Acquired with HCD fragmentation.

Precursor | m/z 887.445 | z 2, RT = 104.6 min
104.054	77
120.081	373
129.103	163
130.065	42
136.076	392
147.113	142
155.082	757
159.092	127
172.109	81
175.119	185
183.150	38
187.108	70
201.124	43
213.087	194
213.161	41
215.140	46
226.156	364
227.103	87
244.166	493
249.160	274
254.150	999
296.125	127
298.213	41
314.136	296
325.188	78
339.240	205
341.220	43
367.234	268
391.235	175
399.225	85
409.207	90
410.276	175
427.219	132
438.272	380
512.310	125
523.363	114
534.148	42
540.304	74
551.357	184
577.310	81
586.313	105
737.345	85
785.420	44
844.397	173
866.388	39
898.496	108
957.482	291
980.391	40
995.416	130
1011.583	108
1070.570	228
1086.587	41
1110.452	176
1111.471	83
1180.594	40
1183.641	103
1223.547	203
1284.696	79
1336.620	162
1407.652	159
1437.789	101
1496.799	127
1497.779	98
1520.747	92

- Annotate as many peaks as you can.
  147.113 = y1 +K | 244.166 = y2 +P | 391.235 = y3 +F | 577.310 = y4 +W | 737.345 = y5 +C(+57.02) | 866.388 = y6 +E | 1110.452 = y8 +DE | 1223.547 = y9 +L | 1336.620 = y10 +L | 1407.652 = y11 +A | 1520.747 = y12 +L | 155.082 = b2 +PG | 254.150 = b3 +V | 367.234 = b4 +L | 438.272 = b5 +A | 551.357 = b6 +L | 129.103 = y1-H2O | 226.156 = a3 | 339.240 = a4 | 410.276 = a5 | 523.363 = a6 | 213.161 = internal VL | 298.213 = internal LAL | 341.220 = internal GVLA | 534.148 = internal DEEC(+57.02) | 120.081 = imm F | 159.092 = imm W

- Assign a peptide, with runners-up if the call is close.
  {"PGVLALLDEEC(+57.02)WFPK": "99%"}